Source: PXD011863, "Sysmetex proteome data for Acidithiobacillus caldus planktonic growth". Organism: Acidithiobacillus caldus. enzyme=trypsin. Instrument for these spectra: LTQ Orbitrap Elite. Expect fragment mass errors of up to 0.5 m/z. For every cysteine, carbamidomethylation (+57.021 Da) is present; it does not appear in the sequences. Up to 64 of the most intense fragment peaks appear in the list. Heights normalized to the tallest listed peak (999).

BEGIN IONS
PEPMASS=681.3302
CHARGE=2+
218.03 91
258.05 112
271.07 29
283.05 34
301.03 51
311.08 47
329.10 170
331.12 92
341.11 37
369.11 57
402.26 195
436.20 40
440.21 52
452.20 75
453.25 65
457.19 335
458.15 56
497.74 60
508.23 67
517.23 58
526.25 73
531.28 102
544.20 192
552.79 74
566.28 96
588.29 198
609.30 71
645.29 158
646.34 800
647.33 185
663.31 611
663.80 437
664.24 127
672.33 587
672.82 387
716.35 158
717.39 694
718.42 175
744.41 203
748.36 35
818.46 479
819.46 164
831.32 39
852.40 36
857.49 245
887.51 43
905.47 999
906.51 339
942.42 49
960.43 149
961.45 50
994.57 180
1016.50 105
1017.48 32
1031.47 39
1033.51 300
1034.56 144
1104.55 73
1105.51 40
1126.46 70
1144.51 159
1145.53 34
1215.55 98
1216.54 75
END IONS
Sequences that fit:
1. ADAAQSTAN[Deamidated]EALAK | 99%
Elemental formula: C55H92N16O24
Calculated mass: 1360.6470 Da
Mass error: -0.9 ppm
Share of listed intensity explained: 73%
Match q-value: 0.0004
Neutral mass: 1360.646 Da
Ions assigned:
  905.47 y9+
  646.34 y6+
  717.39 y7+
  672.33 prec-H2O++
  818.46 y8+
  906.51 y9+ isotope
  457.19 b5+
  1033.51 y10+
  588.29 y12++
  402.26 y4+
  544.20 b6+
  647.33 y6+ isotope
  718.42 y7+ isotope
  329.10 b4+
  819.46 y8+ isotope
  1144.51 b12+
  716.35 b8+
  645.29 b7+
  960.43 b10+
  1034.56 y10+ isotope
  258.05 b3+
  1016.50 y10-NH3+
  531.28 y5+
  1215.55 b13+
  331.12 y3+
  218.03 y2+
  1216.54 b13+ isotope
  552.79 y11++
  1104.55 y11+
  526.25 b6-H2O+
  1126.46 b12-H2O+
  517.23 y10++
  458.15 b5+ isotope
  440.21 b5-NH3+
  961.45 b10+ isotope
  942.42 b10-H2O+
  311.08 b4-H2O+
  887.51 y9-H2O+
  1105.51 y11+ isotope
  1031.47 b11+
  831.32 b9+
  1145.53 b12+ isotope
  1017.48 y10-NH3+ isotope